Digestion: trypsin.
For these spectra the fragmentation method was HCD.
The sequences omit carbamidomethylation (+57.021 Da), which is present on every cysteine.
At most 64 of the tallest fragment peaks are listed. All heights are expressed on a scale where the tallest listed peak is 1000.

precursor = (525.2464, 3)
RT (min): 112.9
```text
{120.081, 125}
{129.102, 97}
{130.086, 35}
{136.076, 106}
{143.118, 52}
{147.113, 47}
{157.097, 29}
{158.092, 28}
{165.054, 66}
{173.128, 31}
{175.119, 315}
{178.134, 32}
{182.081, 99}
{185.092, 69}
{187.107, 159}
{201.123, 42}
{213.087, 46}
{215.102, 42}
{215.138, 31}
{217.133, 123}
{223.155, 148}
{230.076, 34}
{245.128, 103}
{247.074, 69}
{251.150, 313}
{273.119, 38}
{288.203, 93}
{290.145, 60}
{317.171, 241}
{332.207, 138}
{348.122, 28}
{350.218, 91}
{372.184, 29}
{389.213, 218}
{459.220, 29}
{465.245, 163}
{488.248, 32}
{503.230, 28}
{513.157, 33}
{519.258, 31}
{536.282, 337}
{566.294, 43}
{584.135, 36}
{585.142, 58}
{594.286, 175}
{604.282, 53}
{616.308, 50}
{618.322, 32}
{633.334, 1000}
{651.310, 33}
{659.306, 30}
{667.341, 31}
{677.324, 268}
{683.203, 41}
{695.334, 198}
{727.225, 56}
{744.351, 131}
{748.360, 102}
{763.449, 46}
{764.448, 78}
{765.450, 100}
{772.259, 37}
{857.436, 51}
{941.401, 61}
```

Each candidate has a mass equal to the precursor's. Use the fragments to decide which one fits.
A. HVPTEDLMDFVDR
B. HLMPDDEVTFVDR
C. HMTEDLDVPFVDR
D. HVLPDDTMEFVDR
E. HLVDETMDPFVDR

Result: E, HLVDETMDPFVDR.

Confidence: 0.99
Peaks accounted for: F immonium at 120.08, y1-17 at 158.09, y1 at 175.12, internal DP-28 at 185.09, internal VD-28 at 187.11, internal DP at 213.09, internal VD at 215.10, internal PF-28 at 217.13, a2 at 223.16, internal PF at 245.13, internal MD at 247.07, b2 at 251.15, y2-17 at 273.12, y2 at 290.15, y5(2+) at 317.17, b3-18 at 332.21, internal TMD at 348.12, b3 at 350.22, y3-17 at 372.18, y3 at 389.21, internal DPFV at 459.22, b4 at 465.25, y4-17 at 519.26, y4 at 536.28, a5 at 566.29, b5 at 594.29, y5-17 at 616.31, y5 at 633.33, a6 at 667.34, b6-18 at 677.32, b6 at 695.33, y6 at 748.36, b8 at 941.40